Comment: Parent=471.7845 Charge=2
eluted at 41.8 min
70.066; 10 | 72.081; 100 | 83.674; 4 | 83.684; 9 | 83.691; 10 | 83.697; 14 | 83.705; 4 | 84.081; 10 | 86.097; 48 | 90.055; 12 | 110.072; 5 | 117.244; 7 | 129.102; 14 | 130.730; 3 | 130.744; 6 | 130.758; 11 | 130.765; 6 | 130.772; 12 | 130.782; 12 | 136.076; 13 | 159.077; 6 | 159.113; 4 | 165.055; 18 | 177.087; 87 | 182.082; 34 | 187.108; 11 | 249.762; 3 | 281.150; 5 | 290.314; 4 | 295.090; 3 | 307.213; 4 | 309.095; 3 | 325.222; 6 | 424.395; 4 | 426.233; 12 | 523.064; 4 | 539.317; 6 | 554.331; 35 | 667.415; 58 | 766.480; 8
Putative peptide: KPVTQIVSA - confident, 99%
Modifications: none
Chemical formula: C42H75N11O13
Error: -0.1 ppm
Intensity explained: 67%
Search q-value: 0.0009
Identified fragments: 72.08 (Imm-V); 177.09 (y2); 667.42 (b6); 86.10 (Imm-L/I); 554.33 (b5); 90.06 (y1); 426.23 (internal-PVTQ); 187.11 (internal-VS); 70.07 (Imm-P); 84.08 (Imm-K-NH3); 766.48 (b7); 159.08 (y2-H2O); 325.22 (b3); 539.32 (internal-PVTQI); 307.21 (b3-H2O); 159.11 (internal-VS-CO)

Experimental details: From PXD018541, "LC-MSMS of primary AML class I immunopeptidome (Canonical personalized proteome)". Organism: Homo sapiens. Experimental condition: material: leukemic blasts; clinical group: acute myeloid leukemia; extract: MHC class I peptides. Digestion enzyme: none used. These spectra were measured on Q Exactive HF.